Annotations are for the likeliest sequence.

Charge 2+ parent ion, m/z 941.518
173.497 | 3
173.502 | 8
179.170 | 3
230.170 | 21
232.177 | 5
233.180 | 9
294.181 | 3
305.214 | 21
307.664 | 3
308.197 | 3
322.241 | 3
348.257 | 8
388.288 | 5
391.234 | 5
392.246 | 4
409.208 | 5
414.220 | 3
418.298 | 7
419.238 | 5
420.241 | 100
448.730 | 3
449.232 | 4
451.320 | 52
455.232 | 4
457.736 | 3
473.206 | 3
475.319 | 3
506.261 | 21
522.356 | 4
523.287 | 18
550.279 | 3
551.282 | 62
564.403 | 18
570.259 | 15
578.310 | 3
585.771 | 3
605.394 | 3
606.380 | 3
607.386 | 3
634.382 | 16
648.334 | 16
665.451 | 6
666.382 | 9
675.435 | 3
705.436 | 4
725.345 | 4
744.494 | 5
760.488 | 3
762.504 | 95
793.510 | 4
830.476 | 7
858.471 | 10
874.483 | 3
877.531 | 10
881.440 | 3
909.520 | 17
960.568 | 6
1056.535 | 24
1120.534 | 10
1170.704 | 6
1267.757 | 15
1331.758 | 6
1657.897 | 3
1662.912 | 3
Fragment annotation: 305.214 is tag ion, 308.197 is internal PPL, 392.246 is a1, 420.241 is b1, 451.320 is y1, 455.232 is internal PPLM(+15.99), 473.206 is internal PLM(+15.99)D, 523.287 is a2, 551.282 is b2, 564.403 is y2, 570.259 is internal PPLM(+15.99)D, 634.382 is y9-CH4SO++, 648.334 is b3, 665.451 is y3, 666.382 is y9++, 744.494 is y4-H2O, 762.504 is y4, 830.476 is a5, 858.471 is b5, 877.531 is y5, 909.520 is precursor-CH4SO++, 960.568 is y6-CH4SO, 1056.535 is b7-CH4SO, 1120.534 is b7, 1170.704 is y8-CH4SO, 1267.757 is y9-CH4SO, 1331.758 is y9
Proposed peptide: (+304.21)-DMPPLM(+15.99)DPTLK(+304.21)
Assignment confidence: secure, 99%
Modifications: a TMTpro tag on the N-terminus, oxidation on M6 and a TMTpro tag on K11
Molecular formula: C71[13C]14H142N14[15N]4O24S2
Matched intensity: 75%
Cleavages seen: 9 of 10
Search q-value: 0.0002
Order not fixed by the main ion series: P4-L5

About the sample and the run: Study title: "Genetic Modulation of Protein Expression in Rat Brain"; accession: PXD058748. Sampled organism(s): Rattus norvegicus. The sample: material: whole brain. Peptides were generated by digestion with trypsin. Fragmentation by HCD; spectra measured on Orbitrap Fusion.